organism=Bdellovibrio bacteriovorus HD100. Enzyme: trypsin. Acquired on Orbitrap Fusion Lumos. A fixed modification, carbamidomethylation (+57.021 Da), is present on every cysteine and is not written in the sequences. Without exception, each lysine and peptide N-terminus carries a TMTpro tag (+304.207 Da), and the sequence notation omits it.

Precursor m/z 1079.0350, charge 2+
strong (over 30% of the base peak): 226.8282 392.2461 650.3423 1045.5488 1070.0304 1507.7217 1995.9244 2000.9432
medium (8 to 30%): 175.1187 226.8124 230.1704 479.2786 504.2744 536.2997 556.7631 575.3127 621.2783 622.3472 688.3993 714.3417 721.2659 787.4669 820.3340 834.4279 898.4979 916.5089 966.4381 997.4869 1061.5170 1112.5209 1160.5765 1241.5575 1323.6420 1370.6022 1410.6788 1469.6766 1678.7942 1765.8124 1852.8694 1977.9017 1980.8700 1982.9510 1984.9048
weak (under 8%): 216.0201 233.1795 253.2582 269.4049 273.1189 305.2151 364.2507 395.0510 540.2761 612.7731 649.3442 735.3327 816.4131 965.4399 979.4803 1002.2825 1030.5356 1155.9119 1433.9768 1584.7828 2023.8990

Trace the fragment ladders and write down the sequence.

The precursor, m/z 1079.0350 with charge state 2+, has neutral mass 2156.055 Da.

Starting from water plus a proton (19.018), the y series reads from the C-terminus:
y1 175.1187: +156.1009 = R
y? 504.2744: +329.1557 = residues not identified by this step
y? 575.3127: +71.0383 = A
y? 688.3993: +113.0866 = L/I
y? 787.4669: +99.0676 = V
y? 916.5089: +129.0420 = E
y? 1045.5488: +129.0399 = E
y? 1160.5765: +115.0277 = D
y? 1323.6420: +163.0655 = Y
y? 1410.6788: +87.0368 = S
y? 1507.7217: +97.0429 = P
y? 1678.7942: +171.0725 = possibly G + N (order not shown)
y? 1765.8124: +87.0182 = S
Between the last y ion and the whole peptide (MH+): 391.25 = S with the terminal +304.21

b ions: N-terminus first, starting mass one proton (1.007):
b1 392.2461: +391.2388 = S with the terminal +304.21
b2 479.2786: +87.0325 = S
b3 536.2997: +57.0211 = G
b4 650.3423: +114.0426 = N
b6 834.4279: +184.0856 = possibly P + S (order not shown)
b7 997.4869: +163.0590 = Y
b8 1112.5209: +115.0340 = D
b9 1241.5575: +129.0366 = E
b10 1370.6022: +129.0447 = E
b11 1469.6766: +99.0744 = V
b? 1982.9510: +513.2744 = residues not identified by this step
Whole peptide (MH+, less water) minus the last b ion: 156.10 = R

Result: SSGNPSYDEEVLA<gap 329.1557>R, incomplete where a mass is shown. L stands for leucine or isoleucine, which have the same mass.

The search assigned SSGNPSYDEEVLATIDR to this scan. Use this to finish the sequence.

329.1557 = TID (calculated 329.159)
Calculated mass 2156.056 Da; observed 2156.055 Da.

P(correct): 99%
Peak identities: 175.1187 (y1) | 273.1189 (y2-NH3) | 305.2151 (tag ion) | 364.2507 (a1) | 392.2461 (b1) | 479.2786 (b2) | 504.2744 (y4) | 536.2997 (b3) | 575.3127 (y5) | 622.3472 (a4) | 650.3423 (b4) | 688.3993 (y6) | 721.2659 (int(PSYDEE)) | 787.4669 (y7) | 816.4131 (b6-H2O) | 834.4279 (b6) | 898.4979 (y8-H2O) | 916.5089 (y8) | 979.4803 (b7-H2O) | 997.4869 (b7) | 1045.5488 (y9) | 1070.0304 (precursor-H2O++) | 1112.5209 (b8) | 1160.5765 (y10) | 1241.5575 (b9) | 1323.6420 (y11) | 1370.6022 (b10) | 1410.6788 (y12) | 1469.6766 (b11) | 1507.7217 (y13) | 1678.7942 (y15) | 1765.8124 (y16) | 1982.9510 (b16)